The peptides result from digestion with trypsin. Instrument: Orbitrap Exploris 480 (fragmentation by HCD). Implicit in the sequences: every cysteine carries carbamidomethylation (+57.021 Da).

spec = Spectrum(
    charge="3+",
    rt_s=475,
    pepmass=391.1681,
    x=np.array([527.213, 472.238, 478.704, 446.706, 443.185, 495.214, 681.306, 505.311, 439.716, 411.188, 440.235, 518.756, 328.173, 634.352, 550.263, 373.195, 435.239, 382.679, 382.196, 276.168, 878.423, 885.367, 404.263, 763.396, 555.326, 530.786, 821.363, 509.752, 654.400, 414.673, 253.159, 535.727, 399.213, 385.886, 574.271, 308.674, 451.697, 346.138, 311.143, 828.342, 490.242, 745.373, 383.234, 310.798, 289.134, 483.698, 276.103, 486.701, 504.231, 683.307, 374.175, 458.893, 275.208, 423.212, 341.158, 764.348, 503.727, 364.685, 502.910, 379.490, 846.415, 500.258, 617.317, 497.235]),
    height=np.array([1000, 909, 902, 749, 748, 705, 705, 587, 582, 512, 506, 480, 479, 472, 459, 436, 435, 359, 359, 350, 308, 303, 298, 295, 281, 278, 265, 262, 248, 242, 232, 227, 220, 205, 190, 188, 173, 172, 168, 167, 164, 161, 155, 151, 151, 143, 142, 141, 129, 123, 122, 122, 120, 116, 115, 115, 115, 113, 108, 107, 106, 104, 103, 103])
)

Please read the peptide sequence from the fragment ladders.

Neutral precursor mass: 1170.482 Da, from m/z 391.1681 at charge 3+.

y ions read from the C-terminal end; the starting point is water plus a proton (19.018):
y2 275.208: +256.190 = perhaps K + K
y3 435.239: +160.031 = C(+57.02)
y4 550.263: +115.024 = D
y5 681.306: +131.043 = M
y6 828.342: +147.036 = M(+15.99)
y7 885.367: +57.025 = G
Mass difference, last y ion to MH+: 286.12 = an unread stretch

Sequence with mass gaps: (286.12 Da)GM[+15.9949]MDC(256.190 Da).

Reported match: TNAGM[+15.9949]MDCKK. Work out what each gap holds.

TNA accounts for the 286.12 gap (calc. 286.128).
KK accounts for the 256.190 gap (calc. 256.190).
Total: 1170.483 Da calculated, 1170.482 Da from the precursor.

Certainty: very high, 98%
Peak assignments: y2 at 275.208 | y3 at 435.239 | y4 at 550.263 | y5 at 681.306 | y5++ at 341.158 | y6 at 828.342 | y6++ at 414.673 | y7 at 885.367 | y7++ at 443.185 | y8++ at 478.704 | y9++ at 535.727 | y6-CH4SO at 764.348 | y6-CH4SO++ at 382.679 | y7-CH4SO at 821.363 | y7-CH4SO++ at 411.188 | y8-CH4SO++ at 446.706 | y9-CH4SO++ at 503.727 | y9-NH3++ at 527.213 | internal AGM[+15.9949] at 276.103 | y9-CH4SO++ 13C at 504.231